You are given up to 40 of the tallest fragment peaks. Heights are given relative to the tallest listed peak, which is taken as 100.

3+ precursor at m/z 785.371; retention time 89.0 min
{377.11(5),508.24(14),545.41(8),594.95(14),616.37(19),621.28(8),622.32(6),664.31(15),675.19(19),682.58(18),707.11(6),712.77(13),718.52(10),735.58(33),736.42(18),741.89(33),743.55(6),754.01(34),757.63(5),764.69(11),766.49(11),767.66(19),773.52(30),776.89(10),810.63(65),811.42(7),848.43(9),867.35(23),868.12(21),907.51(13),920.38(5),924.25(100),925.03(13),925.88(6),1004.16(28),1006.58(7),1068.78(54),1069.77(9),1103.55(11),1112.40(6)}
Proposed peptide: (tmt)-GEMSRP(ox)GEVC(cam)SALNLC(cam)ESL
Probability: 55%
Also possible: (tmt)-GEM(ox)SRPGEVC(cam)SALNLC(cam)ESL (45%)
Localization is not certain.
Organism: Homo sapiens | Precursor neutral mass: 2353.091 Da
Ion assignments, taking the likeliest candidate: y4 508.24; b8(2+) 545.41; b9(2+) 594.95; b4-18 616.37; y5 621.28; b10(2+) 675.19; b11(2+) 718.52; y6 735.58; y6 M+1 736.42; b12(2+) 754.01; b13(2+) 810.63; y7 848.43; b14(2+) 867.35; b15(2+) 924.25; b16(2+) 1004.16; y9 1006.58; b17(2+) 1068.78; b18(2+) 1112.40

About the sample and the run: The sample derives from Homo sapiens. Protease for the digest: trypsin. The mass spectrometer used was Orbitrap Fusion Lumos, with CID as the fragmentation method. Low-resolution MS/MS; allow 0.5 m/z on fragment masses.